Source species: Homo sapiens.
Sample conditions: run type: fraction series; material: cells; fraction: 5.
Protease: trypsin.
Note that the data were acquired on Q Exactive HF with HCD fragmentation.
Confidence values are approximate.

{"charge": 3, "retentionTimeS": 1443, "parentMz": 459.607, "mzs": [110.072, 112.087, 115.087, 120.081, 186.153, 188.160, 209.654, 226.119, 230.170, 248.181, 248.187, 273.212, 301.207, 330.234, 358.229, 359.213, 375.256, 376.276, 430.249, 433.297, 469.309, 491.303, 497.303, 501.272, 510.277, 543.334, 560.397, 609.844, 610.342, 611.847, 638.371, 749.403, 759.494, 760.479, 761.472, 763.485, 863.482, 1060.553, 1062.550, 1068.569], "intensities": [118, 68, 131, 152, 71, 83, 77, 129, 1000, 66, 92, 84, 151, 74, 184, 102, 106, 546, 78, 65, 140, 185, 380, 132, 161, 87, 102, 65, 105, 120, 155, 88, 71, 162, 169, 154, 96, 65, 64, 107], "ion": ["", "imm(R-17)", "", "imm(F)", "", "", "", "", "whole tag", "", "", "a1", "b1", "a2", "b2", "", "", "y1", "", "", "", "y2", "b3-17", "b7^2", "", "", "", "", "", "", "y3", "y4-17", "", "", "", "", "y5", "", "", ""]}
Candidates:
1. [TMT6plex]-AGRPQFDK[TMT6plex], 99%
Mods: a TMT 6/10/11-plex tag on the N-terminus and a TMT 6/10/11-plex tag on K8 | Elemental formula: C56[13C]8H103N15[15N]2O16 | Explained intensity: 55% | Organism: Homo sapiens